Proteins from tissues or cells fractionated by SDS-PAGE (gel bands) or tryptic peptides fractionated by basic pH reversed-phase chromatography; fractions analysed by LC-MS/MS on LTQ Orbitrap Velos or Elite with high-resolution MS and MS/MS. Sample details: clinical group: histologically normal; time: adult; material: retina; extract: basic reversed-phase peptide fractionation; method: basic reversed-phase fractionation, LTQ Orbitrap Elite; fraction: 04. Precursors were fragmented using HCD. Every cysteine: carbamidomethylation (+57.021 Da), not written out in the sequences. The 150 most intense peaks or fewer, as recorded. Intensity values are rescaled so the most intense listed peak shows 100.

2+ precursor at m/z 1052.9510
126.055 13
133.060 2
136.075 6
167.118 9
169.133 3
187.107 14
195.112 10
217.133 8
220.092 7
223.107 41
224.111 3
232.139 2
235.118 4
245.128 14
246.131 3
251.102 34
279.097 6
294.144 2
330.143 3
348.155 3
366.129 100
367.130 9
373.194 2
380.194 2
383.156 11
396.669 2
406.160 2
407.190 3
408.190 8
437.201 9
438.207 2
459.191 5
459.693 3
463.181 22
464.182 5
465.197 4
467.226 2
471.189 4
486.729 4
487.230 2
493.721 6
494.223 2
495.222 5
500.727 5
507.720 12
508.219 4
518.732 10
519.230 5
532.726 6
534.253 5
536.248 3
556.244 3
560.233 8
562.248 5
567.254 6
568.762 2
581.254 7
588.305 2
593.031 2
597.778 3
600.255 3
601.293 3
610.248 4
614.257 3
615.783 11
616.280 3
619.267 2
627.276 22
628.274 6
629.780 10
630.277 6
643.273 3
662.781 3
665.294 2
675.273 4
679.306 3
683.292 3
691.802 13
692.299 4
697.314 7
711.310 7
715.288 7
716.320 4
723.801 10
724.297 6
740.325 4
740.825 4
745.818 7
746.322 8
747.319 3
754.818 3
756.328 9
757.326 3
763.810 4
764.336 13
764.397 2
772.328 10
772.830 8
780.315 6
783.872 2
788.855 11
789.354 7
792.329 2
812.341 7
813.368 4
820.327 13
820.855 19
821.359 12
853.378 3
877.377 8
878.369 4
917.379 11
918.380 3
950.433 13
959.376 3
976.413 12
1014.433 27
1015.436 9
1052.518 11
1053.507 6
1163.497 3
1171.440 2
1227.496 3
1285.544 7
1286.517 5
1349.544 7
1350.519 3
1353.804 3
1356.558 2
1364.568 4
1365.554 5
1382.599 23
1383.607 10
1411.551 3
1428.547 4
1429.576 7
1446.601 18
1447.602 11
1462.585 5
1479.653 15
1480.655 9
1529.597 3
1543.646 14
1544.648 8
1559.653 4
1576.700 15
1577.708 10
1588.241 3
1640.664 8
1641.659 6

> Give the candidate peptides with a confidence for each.
SYDVPPPPM[Oxidation]EPDHPFYSN (prob. 99%)

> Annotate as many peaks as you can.
ion	m/z
y1+	133.060
y2+	220.092
y3+	383.156
y5+	627.276
y6+	764.336
y8+	976.413
y11+	1349.544
y11++	675.273
y12+	1446.601
y12++	723.801
y13+	1543.646
y13++	772.328
y14++	820.855
b2+	251.102
b3+	366.129
b4+	465.197
b5+	562.248
y5-NH3+	610.248
y6-H2O+	746.322
y11-CH4SO+	1285.544
y11-CH4SO++	643.273
y12-CH4SO+	1382.599
y12-NH3+	1429.576
y12-CH4SO++	691.802
y12-NH3++	715.288
y13-CH4SO+	1479.653
y13-CH4SO++	740.325
y13-NH3++	763.810
y14-CH4SO+	1576.700
y14-CH4SO++	788.855
y14-NH3++	812.341
a2+	223.107
a4+	437.201
a5+	534.253
PP-CO internal	167.118
PP internal	195.112
PF-CO internal	217.133
HP internal	235.118
PF internal	245.128
YD internal	279.097
PFY internal	408.190
PPM[Oxidation]E internal	471.189
PFYS internal	495.222
PPPPM[Oxidation]E internal	665.294
PDHPFY internal	757.326
Y immonium	136.075
a2+ iso1	224.111
PF internal iso1	246.131
b3+ iso1	367.130
a4+ iso1	438.207
y5+ iso1	628.274
y12-CH4SO++ iso1	692.299
y12++ iso1	724.297
y13-CH4SO++ iso1	740.825
y6-H2O+ iso1	747.319
y13++ iso1	772.830
y14-CH4SO++ iso1	789.354
y14++ iso1	821.359
y12-CH4SO+ iso1	1383.607
y12+ iso1	1447.602
y13-CH4SO+ iso1	1480.655
y13+ iso1	1544.648
y14-CH4SO+ iso1	1577.708

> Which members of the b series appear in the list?
b2, b3, b4 and b5.

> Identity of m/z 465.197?
The peak at m/z 465.197 comes from b4+, that is, the first 4 residues (SYDV), charge 1+.

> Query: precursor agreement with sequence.
The calculated m/z comes out at 1052.9515, for an error of -0.5 ppm.